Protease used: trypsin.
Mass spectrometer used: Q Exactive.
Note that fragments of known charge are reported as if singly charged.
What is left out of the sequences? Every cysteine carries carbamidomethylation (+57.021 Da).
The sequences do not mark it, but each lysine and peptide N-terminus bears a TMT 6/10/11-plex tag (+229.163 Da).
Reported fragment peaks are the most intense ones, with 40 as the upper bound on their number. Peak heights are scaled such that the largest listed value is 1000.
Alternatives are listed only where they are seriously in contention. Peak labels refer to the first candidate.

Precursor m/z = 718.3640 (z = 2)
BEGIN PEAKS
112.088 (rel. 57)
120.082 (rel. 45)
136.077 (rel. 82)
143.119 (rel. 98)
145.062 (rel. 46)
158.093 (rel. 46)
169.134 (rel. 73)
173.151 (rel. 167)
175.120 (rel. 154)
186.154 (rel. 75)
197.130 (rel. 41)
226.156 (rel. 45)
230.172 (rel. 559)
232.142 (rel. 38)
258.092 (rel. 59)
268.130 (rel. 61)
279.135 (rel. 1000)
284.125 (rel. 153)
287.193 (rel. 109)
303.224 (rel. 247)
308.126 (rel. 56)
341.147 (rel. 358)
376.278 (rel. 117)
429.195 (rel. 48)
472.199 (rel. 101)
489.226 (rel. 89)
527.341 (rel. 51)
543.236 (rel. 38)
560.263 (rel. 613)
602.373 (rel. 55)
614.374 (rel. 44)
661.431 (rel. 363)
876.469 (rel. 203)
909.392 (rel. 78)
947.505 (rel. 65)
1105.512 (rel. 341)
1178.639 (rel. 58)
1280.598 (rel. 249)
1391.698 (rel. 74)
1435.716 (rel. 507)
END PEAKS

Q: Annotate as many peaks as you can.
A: 175.12 = y1+ | 232.14 = y2+ | 489.23 = y4+ | 560.26 = y5+ | 909.39 = y8+ | 1105.51 = y10+ | 527.34 = b3+ | 614.37 = b4+ | 876.47 = b6+ | 947.51 = b7+ | 158.09 = y1-NH3+ | 472.20 = y4-NH3+ | 543.24 = y5-NH3+ | 303.22 = a1+ | 1435.72 = parent+ | 284.13 = internal DAP | 112.09 = immonium R-NH3 | 120.08 = immonium F | 230.17 = cleaved tag

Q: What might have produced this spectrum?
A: TPVSFDAPCGR
Conf.: 0.99
Other candidates: none

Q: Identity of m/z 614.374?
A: The peak at m/z 614.374 is b4+: the first 4 residues (TPVS), charge 1+.